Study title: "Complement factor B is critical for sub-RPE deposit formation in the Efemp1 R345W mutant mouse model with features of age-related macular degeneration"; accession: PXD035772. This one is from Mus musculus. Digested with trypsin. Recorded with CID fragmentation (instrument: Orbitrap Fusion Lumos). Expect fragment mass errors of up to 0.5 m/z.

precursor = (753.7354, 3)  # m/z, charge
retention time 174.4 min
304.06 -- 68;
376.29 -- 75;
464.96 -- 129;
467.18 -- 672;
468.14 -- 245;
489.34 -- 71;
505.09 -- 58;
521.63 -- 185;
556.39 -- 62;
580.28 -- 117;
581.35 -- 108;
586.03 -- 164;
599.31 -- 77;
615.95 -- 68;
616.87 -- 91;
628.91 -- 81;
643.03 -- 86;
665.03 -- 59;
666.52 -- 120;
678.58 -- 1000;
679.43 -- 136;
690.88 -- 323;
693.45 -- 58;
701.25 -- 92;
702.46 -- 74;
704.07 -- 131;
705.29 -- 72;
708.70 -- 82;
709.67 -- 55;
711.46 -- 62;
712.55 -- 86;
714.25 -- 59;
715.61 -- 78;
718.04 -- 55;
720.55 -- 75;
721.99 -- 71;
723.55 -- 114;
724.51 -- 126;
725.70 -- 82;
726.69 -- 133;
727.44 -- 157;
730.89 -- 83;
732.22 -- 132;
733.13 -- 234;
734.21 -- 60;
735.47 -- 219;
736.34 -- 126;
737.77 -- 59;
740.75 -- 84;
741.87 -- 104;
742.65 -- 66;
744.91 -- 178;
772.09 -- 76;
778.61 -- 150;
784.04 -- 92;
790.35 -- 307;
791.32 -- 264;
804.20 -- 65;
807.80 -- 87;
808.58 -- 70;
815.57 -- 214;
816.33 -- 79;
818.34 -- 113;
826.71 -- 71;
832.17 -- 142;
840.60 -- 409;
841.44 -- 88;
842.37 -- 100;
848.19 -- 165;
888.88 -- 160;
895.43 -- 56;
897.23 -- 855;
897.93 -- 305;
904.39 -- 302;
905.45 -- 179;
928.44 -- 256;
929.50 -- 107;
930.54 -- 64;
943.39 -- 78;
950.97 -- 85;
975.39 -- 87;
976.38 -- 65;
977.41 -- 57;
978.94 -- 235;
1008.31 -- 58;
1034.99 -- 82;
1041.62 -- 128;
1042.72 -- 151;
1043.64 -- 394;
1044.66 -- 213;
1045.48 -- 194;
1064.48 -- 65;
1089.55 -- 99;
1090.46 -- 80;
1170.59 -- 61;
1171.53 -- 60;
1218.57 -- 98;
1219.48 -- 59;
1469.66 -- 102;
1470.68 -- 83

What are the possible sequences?
[TMT6plex]-VGGGGSGGGLLENANPLIYER
Assignment confidence: almost certain

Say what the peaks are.
y_2 = 304.06, b_10(2+) = 464.96, y_3 = 467.18, y_3+i = 468.14, y_4 = 580.28, b_12(2+) = 586.03, b_13(2+) = 643.03, y_11(2+) = 666.52, b_14(2+) = 678.58, y_5 = 693.45, b_7 = 701.25, b_15(2+) = 735.47, b_16(2+) = 784.04, y_6 = 790.35, b_17(2+) = 840.60, b_18(2+) = 897.23, y_7 = 904.39, y_7+i = 905.45, b_10 = 928.44, b_10+i = 929.50, y_8 = 975.39, y_8+i = 976.38, b_19(2+) = 978.94, b_11 = 1041.62, y_9 = 1089.55, y_9+i = 1090.46, b_12 = 1170.59, y_10 = 1218.57, y_10+i = 1219.48, b_15 = 1469.66, b_15+i = 1470.68

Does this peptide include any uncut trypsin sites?
No, none.

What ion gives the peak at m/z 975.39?
At m/z 975.39: y_8, corresponding to the last 8 residues (ANPLIYER), charge 1+.